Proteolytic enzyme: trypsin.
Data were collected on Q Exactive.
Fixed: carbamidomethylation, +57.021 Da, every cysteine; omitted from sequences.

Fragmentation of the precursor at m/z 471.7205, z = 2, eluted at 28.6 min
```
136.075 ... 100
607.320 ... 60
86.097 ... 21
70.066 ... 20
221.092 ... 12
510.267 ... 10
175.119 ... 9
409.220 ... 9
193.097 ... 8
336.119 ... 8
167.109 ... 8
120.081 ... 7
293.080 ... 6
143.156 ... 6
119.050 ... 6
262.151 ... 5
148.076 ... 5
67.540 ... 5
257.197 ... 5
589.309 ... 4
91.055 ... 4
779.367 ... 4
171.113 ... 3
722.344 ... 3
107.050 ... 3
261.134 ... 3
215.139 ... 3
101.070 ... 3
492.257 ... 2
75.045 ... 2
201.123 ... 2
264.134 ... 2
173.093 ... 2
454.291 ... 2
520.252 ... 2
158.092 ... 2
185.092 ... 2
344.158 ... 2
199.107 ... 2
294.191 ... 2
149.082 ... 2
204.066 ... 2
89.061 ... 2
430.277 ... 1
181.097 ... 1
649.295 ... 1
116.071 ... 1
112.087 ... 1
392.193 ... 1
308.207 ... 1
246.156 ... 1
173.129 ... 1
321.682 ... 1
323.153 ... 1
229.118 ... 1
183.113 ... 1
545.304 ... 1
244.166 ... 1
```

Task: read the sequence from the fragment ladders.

Taking the precursor at m/z 471.7205 with its charge of 2+, we get a neutral mass of 941.426 Da.

For the y series, read from the C-terminus and start from water plus a proton (19.018):
y1 175.119: +156.101 = R
y2 262.151: +87.032 = S
y3 409.220: +147.069 = F
y4 510.267: +101.047 = T
y5 607.320: +97.053 = P
y6 722.344: +115.024 = D
y7 779.367: +57.023 = G
Between the last y ion and the whole peptide (MH+): 163.07 = Y

Here is the b series, read from the N-terminus and starting from a proton (1.007):
b2 221.092: +220.085 = tentatively G + Y, order unknown
b3 336.119: +115.027 = D

The matching sequence is YGDPTFSR, which has a calculated mass of 941.424 Da.

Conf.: 99%
Annotated peaks: {"175.119": "y1 +R", "262.151": "y2 +S", "409.220": "y3 +F", "510.267": "y4 +T", "607.320": "y5 +P", "722.344": "y6 +D", "779.367": "y7 +G", "221.092": "b2 +YG", "336.119": "b3 +D", "158.092": "y1-NH3", "392.193": "y3-NH3", "492.257": "y4-H2O", "589.309": "y5-H2O", "193.097": "a2", "171.113": "int. PT-CO", "181.097": "int. PT-H2O", "199.107": "int. PT", "70.066": "immonium P", "112.087": "immonium R-NH3", "120.081": "immonium F", "136.075": "immonium Y"}